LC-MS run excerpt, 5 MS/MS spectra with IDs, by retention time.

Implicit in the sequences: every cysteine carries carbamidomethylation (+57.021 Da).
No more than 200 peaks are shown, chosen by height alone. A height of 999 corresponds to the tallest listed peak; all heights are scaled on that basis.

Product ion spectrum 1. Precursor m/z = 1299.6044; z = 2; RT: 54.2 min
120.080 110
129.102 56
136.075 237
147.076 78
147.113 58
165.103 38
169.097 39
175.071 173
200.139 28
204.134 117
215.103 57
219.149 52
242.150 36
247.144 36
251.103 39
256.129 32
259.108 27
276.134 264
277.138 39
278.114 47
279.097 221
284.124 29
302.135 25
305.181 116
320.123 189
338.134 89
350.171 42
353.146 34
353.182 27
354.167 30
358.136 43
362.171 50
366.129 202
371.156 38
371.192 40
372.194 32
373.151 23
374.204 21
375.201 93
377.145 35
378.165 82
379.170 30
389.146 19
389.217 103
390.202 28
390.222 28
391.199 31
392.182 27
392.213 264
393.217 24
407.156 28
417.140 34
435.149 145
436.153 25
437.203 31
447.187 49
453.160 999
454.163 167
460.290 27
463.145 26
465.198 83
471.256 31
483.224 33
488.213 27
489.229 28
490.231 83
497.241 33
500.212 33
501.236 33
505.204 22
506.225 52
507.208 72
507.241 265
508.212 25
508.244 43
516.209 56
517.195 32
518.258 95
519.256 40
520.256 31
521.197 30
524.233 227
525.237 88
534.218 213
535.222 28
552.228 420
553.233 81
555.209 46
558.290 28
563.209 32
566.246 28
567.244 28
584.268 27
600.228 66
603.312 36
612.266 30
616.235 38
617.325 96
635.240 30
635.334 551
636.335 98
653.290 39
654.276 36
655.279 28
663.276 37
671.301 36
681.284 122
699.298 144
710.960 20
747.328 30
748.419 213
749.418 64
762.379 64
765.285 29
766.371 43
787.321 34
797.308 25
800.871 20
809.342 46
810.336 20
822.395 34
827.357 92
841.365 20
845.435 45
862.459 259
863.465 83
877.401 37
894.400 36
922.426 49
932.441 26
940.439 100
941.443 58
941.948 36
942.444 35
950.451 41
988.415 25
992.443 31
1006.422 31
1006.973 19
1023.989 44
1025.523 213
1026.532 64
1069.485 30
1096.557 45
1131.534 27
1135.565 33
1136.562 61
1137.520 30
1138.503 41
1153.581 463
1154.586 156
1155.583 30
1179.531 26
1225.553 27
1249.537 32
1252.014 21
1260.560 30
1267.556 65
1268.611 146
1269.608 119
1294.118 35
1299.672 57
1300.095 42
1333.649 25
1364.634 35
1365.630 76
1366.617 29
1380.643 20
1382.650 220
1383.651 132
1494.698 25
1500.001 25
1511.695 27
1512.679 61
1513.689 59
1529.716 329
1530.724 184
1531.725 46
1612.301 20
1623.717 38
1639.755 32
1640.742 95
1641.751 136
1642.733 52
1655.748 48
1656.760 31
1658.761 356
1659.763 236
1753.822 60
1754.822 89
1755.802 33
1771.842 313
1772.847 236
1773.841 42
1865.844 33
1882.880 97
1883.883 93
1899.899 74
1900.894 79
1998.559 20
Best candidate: SSYDVFQLEFNDGAYNIKDSTGK (almost certain, 99%)
Annotated peaks: 120.080 is immonium F | 129.102 is y1-H2O | 136.075 is immonium Y | 147.076 is a2 | 147.113 is y1 | 175.071 is b2 | 204.134 is y2 | 215.103 is int DV | 219.149 is int VF-CO | 242.150 is int QL | 247.144 is int VF | 251.103 is int SY | 276.134 is int FQ | 277.138 is int FQ M+1 | 278.114 is int YN | 279.097 is int YD | 305.181 is y3 | 320.123 is b3-H2O | 338.134 is b3 | 353.182 is int QLE-H2O | 358.136 is int NDGA | 362.171 is int DVF | 366.129 is int SYD | 371.192 is int QLE | 372.194 is int LEF-H2O | 374.204 is y4-H2O | 375.201 is int VFQ | 377.145 is int FND | 378.165 is int YDV | 379.170 is int YDV M+1 | 389.217 is int FQL | 390.202 is int LEF | 390.222 is int FQL M+1 | 391.199 is int YNI | 392.213 is y4 | 393.217 is y4 M+1 | 407.156 is int DGAY | 435.149 is b4-H2O | 436.153 is b4-H2O M+1 | 453.160 is b4 | 454.163 is b4 M+1 | 465.198 is int SYDV | 471.256 is int NIKD | 489.229 is y5-H2O | 490.231 is int DVFQ | 507.241 is y5 | 508.244 is y5 M+1 | 518.258 is int FQLE | 524.233 is a5 | 525.237 is int YDVF | 534.218 is b5-H2O | 535.222 is b5-H2O M+1 | 552.228 is b5 | 553.233 is b5 M+1 | 617.325 is y6-H2O | 635.334 is y6 | 636.335 is y6 M+1 | 671.301 is a6 | 681.284 is b6-H2O | 699.298 is b6 | 748.419 is y7 | 749.418 is y7 M+1 | 809.342 is b7-H2O | 827.357 is b7 | 845.435 is y8-NH3 | 862.459 is y8 | 863.465 is y8 M+1 | 922.426 is b8-H2O | 940.439 is b8 | 941.443 is b8 M+1 | 942.444 is b8 M+2 | 950.451 is y17++ | 1023.989 is y18++ | 1025.523 is y9 | 1026.532 is y9 M+1 | 1069.485 is b9 | 1096.557 is y10 | 1135.565 is y11-H2O | 1136.562 is y11-NH3 | 1138.503 is b20-H2O++ | 1153.581 is y11 | 1154.586 is y11 M+1 | 1155.583 is y11 M+2 | 1268.611 is y12 | 1269.608 is y12 M+1 | 1364.634 is y13-H2O | 1365.630 is y13-NH3 | 1382.650 is y13 | 1383.651 is y13 M+1 | 1511.695 is y14-H2O | 1512.679 is y14-NH3 | 1513.689 is y14-NH3 M+1 | 1529.716 is y14 | 1530.724 is y14 M+1 | 1531.725 is y14 M+2 | 1640.742 is y15-H2O | 1641.751 is y15-H2O M+1 | 1658.761 is y15 | 1659.763 is y15 M+1 | 1753.822 is y16-H2O | 1754.822 is y16-NH3 | 1771.842 is y16 | 1772.847 is y16 M+1 | 1773.841 is y16 M+2 | 1882.880 is y17-NH3 | 1883.883 is y17-NH3 M+1 | 1899.899 is y17 | 1900.894 is y17 M+1

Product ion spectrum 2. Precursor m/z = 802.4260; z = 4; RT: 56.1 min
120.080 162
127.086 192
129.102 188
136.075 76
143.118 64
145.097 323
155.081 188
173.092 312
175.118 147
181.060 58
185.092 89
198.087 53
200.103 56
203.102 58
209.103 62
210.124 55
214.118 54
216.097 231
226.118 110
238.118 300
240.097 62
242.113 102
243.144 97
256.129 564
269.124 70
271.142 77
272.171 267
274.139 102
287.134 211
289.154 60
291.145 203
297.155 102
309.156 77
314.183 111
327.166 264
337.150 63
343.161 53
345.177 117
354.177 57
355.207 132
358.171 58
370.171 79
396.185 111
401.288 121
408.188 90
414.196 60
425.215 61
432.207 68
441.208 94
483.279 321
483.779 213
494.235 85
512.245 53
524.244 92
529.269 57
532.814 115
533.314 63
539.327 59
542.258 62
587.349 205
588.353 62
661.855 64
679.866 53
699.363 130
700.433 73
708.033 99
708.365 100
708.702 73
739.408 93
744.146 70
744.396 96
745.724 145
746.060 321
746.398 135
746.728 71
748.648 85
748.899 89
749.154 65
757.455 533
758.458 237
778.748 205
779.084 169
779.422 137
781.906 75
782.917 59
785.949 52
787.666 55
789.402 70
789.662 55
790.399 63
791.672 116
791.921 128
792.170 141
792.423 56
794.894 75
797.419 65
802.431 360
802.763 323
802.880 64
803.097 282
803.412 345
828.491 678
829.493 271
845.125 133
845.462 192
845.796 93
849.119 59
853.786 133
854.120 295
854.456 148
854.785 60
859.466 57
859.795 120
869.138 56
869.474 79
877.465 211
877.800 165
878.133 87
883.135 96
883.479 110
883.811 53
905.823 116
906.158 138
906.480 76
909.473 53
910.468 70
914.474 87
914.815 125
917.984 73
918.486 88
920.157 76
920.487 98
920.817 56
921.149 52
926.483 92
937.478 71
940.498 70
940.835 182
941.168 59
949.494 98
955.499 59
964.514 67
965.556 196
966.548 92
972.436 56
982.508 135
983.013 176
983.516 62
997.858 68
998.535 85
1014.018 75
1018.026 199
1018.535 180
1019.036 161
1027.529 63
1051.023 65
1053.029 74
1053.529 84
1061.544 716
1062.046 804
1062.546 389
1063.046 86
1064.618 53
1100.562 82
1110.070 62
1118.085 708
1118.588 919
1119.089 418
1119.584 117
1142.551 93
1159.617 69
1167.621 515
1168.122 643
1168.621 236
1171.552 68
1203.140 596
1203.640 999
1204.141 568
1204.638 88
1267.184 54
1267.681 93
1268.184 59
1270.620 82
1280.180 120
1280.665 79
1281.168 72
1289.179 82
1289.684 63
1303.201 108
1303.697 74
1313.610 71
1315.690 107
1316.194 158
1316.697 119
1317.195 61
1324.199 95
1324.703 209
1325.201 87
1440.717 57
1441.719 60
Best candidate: ATTASQAK[+43.0058]AVLSAEQLRDEEVHAGLGELLR (highly likely, 95%); alternatively [+43.0058]-ATTASQAKAVLSAEQLRDEEVHAGLGELLR (less likely, 5%)
The doubt is over which residue is modified.
Annotated peaks, taking the likeliest candidate: 145.097 is a2 | 155.081 is b2-H2O | 173.092 is b2 | 175.118 is y1 | 185.092 is int TT-H2O | 198.087 is int SQ-H2O | 200.103 is int QA | 203.102 is int TT | 209.103 is int HA | 216.097 is int SQ | 243.144 is int AK[+43.0058] | 256.129 is b3-H2O | 269.124 is int ASQ-H2O | 274.139 is b3 | 287.134 is int ASQ | 314.183 is int AK[+43.0058]A | 327.166 is b4-H2O | 345.177 is b4 | 358.171 is int ASQA | 401.288 is y3 | 414.196 is b5-H2O | 432.207 is b5 | 483.279 is y9++ | 483.779 is y9++ M+1 | 532.814 is y10++ | 533.314 is y10++ M+1 | 542.258 is b6-H2O | 587.349 is y5 | 588.353 is y5 M+1 | 661.855 is y12++ | 700.433 is y6 | 708.033 is y19+++ | 708.365 is y19+++ M+1 | 708.702 is y19+++ M+2 | 745.724 is y20+++ | 746.060 is y20+++ M+1 | 746.398 is y20+++ M+2 | 746.728 is y20+++ M+3 | 757.455 is y7 | 758.458 is y7 M+1 | 778.748 is y21+++ | 779.084 is y21+++ M+1 | 779.422 is y21+++ M+2 | 797.419 is y14++ | 828.491 is y8 | 829.493 is y8 M+1 | 859.466 is y23+++ | 859.795 is y23+++ M+1 | 883.135 is y24+++ | 909.473 is y16-NH3++ | 917.984 is y16++ | 918.486 is y16++ M+1 | 965.556 is y9 | 982.508 is y17++ | 983.013 is y17++ M+1 | 983.516 is y17++ M+2 | 1018.026 is y18++ | 1018.535 is y18++ M+1 | 1019.036 is y18++ M+2 | 1053.029 is y19-NH3++ | 1053.529 is y19-NH3++ M+1 | 1061.544 is y19++ | 1062.046 is y19++ M+1 | 1062.546 is y19++ M+2 | 1063.046 is y19++ M+3 | 1064.618 is y10 | 1118.085 is y20++ | 1118.588 is y20++ M+1 | 1119.089 is y20++ M+2 | 1119.584 is y20++ M+3 | 1167.621 is y21++ | 1168.122 is y21++ M+1 | 1168.621 is y21++ M+2 | 1203.140 is y22++ | 1203.640 is y22++ M+1 | 1204.141 is y22++ M+2 | 1204.638 is y22++ M+3 | 1280.180 is y23-NH3++ | 1315.690 is y24-NH3++ | 1316.194 is y24-NH3++ M+1 | 1316.697 is y24-NH3++ M+2 | 1317.195 is y24-NH3++ M+3 | 1324.199 is y24++ | 1324.703 is y24++ M+1 | 1325.201 is y24++ M+2

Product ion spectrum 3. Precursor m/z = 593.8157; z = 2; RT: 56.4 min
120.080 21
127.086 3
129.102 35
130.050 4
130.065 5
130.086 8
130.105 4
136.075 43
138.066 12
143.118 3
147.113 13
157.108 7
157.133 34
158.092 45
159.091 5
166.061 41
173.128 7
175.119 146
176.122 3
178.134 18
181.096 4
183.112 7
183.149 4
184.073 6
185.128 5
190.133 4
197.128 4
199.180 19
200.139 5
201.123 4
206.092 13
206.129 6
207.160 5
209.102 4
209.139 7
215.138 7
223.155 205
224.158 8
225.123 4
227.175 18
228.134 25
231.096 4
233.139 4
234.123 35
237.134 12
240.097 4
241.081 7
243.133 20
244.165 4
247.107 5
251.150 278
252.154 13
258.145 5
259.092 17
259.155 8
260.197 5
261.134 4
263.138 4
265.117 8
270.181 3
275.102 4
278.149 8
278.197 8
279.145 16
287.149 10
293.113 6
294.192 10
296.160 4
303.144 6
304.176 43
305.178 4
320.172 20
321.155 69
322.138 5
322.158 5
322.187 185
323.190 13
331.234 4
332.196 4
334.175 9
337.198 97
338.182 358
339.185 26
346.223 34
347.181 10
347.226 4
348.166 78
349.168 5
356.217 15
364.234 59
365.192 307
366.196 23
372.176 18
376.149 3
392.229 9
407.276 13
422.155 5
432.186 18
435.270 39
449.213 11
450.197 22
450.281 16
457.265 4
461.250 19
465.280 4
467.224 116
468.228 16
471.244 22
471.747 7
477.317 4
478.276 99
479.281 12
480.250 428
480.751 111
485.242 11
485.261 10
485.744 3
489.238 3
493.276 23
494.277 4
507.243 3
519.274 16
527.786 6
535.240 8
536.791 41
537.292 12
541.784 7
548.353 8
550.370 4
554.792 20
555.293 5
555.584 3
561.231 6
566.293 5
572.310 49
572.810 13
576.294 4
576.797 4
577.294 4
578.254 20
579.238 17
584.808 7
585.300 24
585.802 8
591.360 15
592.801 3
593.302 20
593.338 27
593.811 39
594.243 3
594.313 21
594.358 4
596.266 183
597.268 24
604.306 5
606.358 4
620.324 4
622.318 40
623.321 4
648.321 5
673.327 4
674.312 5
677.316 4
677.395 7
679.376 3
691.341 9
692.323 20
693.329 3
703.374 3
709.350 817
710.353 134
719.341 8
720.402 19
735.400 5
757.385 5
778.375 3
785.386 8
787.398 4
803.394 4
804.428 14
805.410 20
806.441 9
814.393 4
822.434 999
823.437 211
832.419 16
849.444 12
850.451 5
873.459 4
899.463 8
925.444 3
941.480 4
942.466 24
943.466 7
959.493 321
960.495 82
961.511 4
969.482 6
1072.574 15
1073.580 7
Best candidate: [+43.0058]-ALHLLEEYR (almost certain, 99%)
Annotated peaks: 136.075 is immonium Y | 157.108 is y1-H2O | 158.092 is y1-NH3 | 175.119 is y1 | 176.122 is y1 M+1 | 199.180 is int LL-CO | 200.139 is a2 | 215.138 is int LE-CO | 223.155 is int LH-CO | 224.158 is int LH-CO M+1 | 225.123 is int LE-H2O | 227.175 is int LL | 228.134 is b2 | 231.096 is int EE-CO | 241.081 is int EE-H2O | 243.133 is int LE | 251.150 is int LH | 252.154 is int LH M+1 | 259.092 is int EE | 265.117 is int EY-CO | 275.102 is int EY-H2O | 293.113 is int EY | 320.172 is y2-H2O | 321.155 is y2-NH3 | 322.158 is y2-NH3 M+1 | 337.198 is a3 | 338.182 is y2 | 339.185 is y2 M+1 | 347.181 is b3-H2O | 356.217 is int LLE | 364.234 is int LHL | 365.192 is b3 | 366.196 is b3 M+1 | 372.176 is int LEE | 422.155 is int EEY | 449.213 is y3-H2O | 450.197 is y3-NH3 | 450.281 is a4 | 467.224 is y3 | 468.228 is y3 M+1 | 471.244 is y7-H2O++ | 471.747 is y7-H2O++ M+1 | 477.317 is int LHLL | 478.276 is b4 | 479.281 is b4 M+1 | 480.250 is y7++ | 480.751 is y7++ M+1 | 485.261 is int LLEE | 493.276 is int HLLE | 494.277 is int HLLE M+1 | 527.786 is y8-H2O++ | 535.240 is int LEEY | 536.791 is y8++ | 537.292 is y8++ M+1 | 578.254 is y4-H2O | 579.238 is y4-NH3 | 584.808 is parent-H2O++ | 585.300 is parent-NH3++ | 585.802 is parent-NH3++ M+1 | 591.360 is b5 | 593.811 is parent++ | 594.313 is parent++ M+1 | 596.266 is y4 | 597.268 is y4 M+1 | 691.341 is y5-H2O | 692.323 is y5-NH3 | 693.329 is y5-NH3 M+1 | 709.350 is y5 | 710.353 is y5 M+1 | 720.402 is b6 | 804.428 is y6-H2O | 805.410 is y6-NH3 | 822.434 is y6 | 823.437 is y6 M+1 | 849.444 is b7 | 850.451 is b7 M+1 | 941.480 is y7-H2O | 942.466 is y7-NH3 | 943.466 is y7-NH3 M+1 | 959.493 is y7 | 960.495 is y7 M+1 | 1072.574 is y8 | 1073.580 is y8 M+1

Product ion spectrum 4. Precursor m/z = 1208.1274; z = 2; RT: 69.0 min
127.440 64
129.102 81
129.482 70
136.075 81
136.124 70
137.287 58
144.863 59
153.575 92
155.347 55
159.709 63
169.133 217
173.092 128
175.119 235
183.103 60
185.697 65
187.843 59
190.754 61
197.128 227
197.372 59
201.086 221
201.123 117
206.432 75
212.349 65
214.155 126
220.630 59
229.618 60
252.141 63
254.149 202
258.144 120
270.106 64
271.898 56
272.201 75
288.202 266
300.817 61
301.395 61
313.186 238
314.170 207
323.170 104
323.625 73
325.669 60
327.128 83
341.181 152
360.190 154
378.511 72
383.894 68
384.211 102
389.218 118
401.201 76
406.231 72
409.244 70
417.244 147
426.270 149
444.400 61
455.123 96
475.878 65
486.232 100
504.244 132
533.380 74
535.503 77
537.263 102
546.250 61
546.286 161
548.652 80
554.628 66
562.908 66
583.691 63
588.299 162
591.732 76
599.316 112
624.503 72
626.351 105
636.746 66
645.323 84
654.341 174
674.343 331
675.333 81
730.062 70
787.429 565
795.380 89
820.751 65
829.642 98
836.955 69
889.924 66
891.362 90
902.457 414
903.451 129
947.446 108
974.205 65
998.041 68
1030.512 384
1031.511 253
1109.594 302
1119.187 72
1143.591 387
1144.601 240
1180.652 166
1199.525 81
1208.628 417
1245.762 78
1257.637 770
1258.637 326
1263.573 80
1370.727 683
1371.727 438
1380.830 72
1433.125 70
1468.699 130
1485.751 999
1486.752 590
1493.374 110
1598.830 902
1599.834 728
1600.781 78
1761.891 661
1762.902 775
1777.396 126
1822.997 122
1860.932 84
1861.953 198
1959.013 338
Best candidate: AELSGPVYLDLNLQDIQEEIR (almost certain, 99%)
Annotated peaks: 136.075 is immonium Y | 169.133 is int PV-CO | 173.092 is a2 | 175.119 is y1 | 197.128 is int PV | 201.086 is b2 | 201.123 is int LS | 254.149 is int GPV | 258.144 is int LSG | 288.202 is y2 | 314.170 is b3 | 341.181 is int SGPV | 360.190 is int PVY | 401.201 is b4 | 417.244 is y3 | 537.263 is b6-H2O | 546.286 is y4 | 588.299 is int PVYLD | 626.351 is a7 | 654.341 is b7 | 674.343 is y5 | 787.429 is y6 | 902.457 is y7 | 1030.512 is y8 | 1031.511 is y8 M+1 | 1143.591 is y9 | 1144.601 is y9 M+1 | 1257.637 is y10 | 1258.637 is y10 M+1 | 1370.727 is y11 | 1371.727 is y11 M+1 | 1485.751 is y12 | 1486.752 is y12 M+1 | 1598.830 is y13 | 1599.834 is y13 M+1 | 1761.891 is y14 | 1762.902 is y14 M+1

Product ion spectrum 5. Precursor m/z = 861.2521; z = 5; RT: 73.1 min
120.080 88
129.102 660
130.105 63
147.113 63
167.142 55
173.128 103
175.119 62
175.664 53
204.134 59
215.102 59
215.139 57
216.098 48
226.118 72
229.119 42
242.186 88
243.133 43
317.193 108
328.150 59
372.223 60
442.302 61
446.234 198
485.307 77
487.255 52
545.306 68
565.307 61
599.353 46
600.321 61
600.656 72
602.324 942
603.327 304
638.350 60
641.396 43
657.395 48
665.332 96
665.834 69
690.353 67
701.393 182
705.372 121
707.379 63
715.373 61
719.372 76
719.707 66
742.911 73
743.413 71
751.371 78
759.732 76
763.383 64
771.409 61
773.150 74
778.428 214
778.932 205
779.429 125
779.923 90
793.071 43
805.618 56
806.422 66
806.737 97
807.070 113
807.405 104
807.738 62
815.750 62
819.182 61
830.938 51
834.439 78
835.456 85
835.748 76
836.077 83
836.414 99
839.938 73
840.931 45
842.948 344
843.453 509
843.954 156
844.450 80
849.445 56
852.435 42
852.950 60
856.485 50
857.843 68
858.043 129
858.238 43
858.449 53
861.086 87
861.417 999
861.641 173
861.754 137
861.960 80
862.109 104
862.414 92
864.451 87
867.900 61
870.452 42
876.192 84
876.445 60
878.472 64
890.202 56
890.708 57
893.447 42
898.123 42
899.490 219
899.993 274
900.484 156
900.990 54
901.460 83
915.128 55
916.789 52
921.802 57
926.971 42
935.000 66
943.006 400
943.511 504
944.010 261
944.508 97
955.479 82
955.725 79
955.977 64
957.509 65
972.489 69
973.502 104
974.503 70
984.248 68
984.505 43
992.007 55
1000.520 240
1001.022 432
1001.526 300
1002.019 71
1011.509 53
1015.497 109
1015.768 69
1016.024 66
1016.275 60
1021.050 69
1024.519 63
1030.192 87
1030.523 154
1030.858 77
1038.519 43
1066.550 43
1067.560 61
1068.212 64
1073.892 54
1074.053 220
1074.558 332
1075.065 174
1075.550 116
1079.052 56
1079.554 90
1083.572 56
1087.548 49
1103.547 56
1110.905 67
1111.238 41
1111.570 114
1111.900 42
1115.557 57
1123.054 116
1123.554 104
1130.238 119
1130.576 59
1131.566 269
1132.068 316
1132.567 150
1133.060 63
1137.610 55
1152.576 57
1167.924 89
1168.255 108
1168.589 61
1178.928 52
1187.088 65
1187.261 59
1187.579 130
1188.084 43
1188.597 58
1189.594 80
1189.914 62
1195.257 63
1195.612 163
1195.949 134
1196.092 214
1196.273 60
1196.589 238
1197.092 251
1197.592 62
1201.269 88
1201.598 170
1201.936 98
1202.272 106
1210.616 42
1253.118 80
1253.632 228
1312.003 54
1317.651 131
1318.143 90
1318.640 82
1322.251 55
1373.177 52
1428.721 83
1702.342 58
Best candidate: [+43.0058]-SLKLNTAEDAKDVIKEIEDFDSLEALRLEGNTVGVEAAR (highly likely, 90%)
Annotated peaks: 120.080 is immonium F | 175.119 is y1 | 215.102 is int DV | 215.139 is int EI-CO | 216.098 is int NT | 226.118 is b2-H2O | 229.119 is int VE | 242.186 is int LK | 243.133 is int EI | 317.193 is y3 | 372.223 is b3 | 446.234 is y4 | 485.307 is b4 | 487.255 is y10++ | 545.306 is y5 | 599.353 is b5 | 600.321 is b16+++ | 600.656 is b16+++ M+1 | 602.324 is y6 | 603.327 is y6 M+1 | 665.332 is b12++ | 665.834 is b12++ M+1 | 701.393 is y7 | 719.372 is b19+++ | 719.707 is b19+++ M+1 | 742.911 is y14++ | 743.413 is y14++ M+1 | 771.409 is b14++ | 778.428 is y15++ | 778.932 is y15++ M+1 | 779.429 is y15++ M+2 | 806.737 is b21+++ | 807.070 is b21+++ M+1 | 807.405 is b21+++ M+2 | 807.738 is b21+++ M+3 | 834.439 is y16-NH3++ | 835.456 is b15++ | 835.748 is b22+++ | 836.077 is b22+++ M+1 | 836.414 is b22+++ M+2 | 842.948 is y16++ | 843.453 is y16++ M+1 | 843.954 is y16++ M+2 | 844.450 is y16++ M+3 | 857.843 is parent-NH3^5 | 858.043 is parent-NH3^5 M+1 | 858.238 is parent-NH3^5 M+2 | 899.490 is y17++ | 899.993 is y17++ M+1 | 943.006 is y18++ | 943.511 is y18++ M+1 | 944.010 is y18++ M+2 | 944.508 is y18++ M+3 | 973.502 is y10 | 974.503 is y10 M+1 | 992.007 is y19-NH3++ | 1000.520 is y19++ | 1001.022 is y19++ M+1 | 1001.526 is y19++ M+2 | 1015.497 is b9 | 1021.050 is b18++ | 1030.192 is y28+++ | 1030.523 is y28+++ M+1 | 1030.858 is y28+++ M+2 | 1067.560 is b28+++ | 1074.053 is y20++ | 1074.558 is y20++ M+1 | 1075.065 is y20++ M+2 | 1123.054 is y21-NH3++ | 1123.554 is y21-NH3++ M+1 | 1131.566 is y21++ | 1132.068 is y21++ M+1 | 1132.567 is y21++ M+2 | 1133.060 is y21++ M+3 | 1187.088 is y22-H2O++ | 1187.579 is y22-NH3++ | 1188.084 is y22-NH3++ M+1 | 1196.092 is y22++ | 1196.589 is y22++ M+1 | 1197.092 is y22++ M+2 | 1197.592 is y22++ M+3 | 1201.269 is b32+++ | 1201.598 is b32+++ M+1 | 1201.936 is b32+++ M+2 | 1202.272 is b32+++ M+3 | 1253.118 is b22++ | 1428.721 is b13

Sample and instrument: The material is from Homo sapiens. Sample details: clinical group: histologically normal; time: fetal; material: testis; extract: basic reversed-phase peptide fractionation; method: basic reversed-phase fractionation, LTQ Orbitrap Elite; fraction: 07. Proteins were proteolysed with trypsin. Fragmented using HCD.